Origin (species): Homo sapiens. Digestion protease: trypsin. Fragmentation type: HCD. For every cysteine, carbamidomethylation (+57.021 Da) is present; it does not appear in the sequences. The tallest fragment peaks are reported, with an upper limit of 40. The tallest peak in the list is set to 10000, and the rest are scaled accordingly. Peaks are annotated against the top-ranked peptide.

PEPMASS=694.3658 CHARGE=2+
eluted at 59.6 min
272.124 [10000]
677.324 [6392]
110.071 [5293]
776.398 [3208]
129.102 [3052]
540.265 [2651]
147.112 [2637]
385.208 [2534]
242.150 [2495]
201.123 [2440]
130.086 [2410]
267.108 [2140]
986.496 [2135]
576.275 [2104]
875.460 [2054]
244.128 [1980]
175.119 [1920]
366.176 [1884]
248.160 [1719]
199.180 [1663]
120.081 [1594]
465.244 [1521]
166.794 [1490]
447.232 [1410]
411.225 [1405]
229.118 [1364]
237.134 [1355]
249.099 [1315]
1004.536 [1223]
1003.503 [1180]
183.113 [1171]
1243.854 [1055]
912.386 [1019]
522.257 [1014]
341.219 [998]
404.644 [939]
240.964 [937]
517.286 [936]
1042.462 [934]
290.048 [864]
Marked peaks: 110.071 (Imm-H) | 129.102 (y1-H2O) | 130.086 (y1-NH3) | 147.112 (y1) | 237.134 (VH internal) | 242.150 (IQ internal) | 244.128 (a2) | 248.160 (y2) | 249.099 (HE-H2O internal) | 267.108 (HE internal) | 272.124 (b2) | 341.219 (IQV internal) | 366.176 (VHE internal) | 385.208 (b3) | 411.225 (y3) | 465.244 (VVHE internal) | 522.257 (y4-H2O) | 540.265 (y4) | 677.324 (y5) | 776.398 (y6) | 875.460 (y7) | 986.496 (y8-NH3)
Top hit: [Carbamyl]-DLIQVVHEYTK
Posterior probability: 0.99
Runners-up: none in contention
Calculated mass: 1386.7143 Da
Error: +2.0 ppm
Backbone bonds with an ion: 9 of 10
Protein: Transport and Golgi organization protein 1 homolog (MIA3, Q5JRA6)
Location: 100-110
Precursor neutral mass: 1386.717 Da
Residues the ladder does not order: D1-L2